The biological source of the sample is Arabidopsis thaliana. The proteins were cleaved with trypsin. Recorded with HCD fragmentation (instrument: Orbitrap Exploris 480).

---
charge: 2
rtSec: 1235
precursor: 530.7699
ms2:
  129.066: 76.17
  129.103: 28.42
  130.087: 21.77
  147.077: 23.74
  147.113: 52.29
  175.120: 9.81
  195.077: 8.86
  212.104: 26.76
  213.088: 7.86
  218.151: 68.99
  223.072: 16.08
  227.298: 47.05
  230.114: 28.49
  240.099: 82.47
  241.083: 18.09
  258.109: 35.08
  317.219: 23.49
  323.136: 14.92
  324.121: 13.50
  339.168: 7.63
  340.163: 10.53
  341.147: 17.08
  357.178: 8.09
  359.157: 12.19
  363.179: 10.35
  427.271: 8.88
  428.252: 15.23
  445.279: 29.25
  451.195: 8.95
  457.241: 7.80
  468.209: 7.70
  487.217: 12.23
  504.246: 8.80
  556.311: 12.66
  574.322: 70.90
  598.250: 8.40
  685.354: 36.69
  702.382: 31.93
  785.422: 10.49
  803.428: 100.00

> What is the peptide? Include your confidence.
#1 EQTQEQVAK 90%

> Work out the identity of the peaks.
803.43: y7
240.10: b2-H2O
574.32: y5
218.15: y2
147.11: y1
685.35: y6-NH3
258.11: b2
702.38: y6
445.28: y4
230.11: a2
129.10: y1-H2O
317.22: y3
130.09: y1-NH3
241.08: b2-NH3
341.15: b3-H2O
428.25: y4-NH3
556.31: y5-H2O
487.22: b4
359.16: b3
785.42: y7-H2O
427.27: y4-H2O
598.25: b5-H2O
357.18: int(EQV)
457.24: y8-H2O(2+)
339.17: int(EQV-H2O)

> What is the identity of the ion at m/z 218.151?
It is y2 at m/z 218.151: the last 2 residues (AK), charge 1+.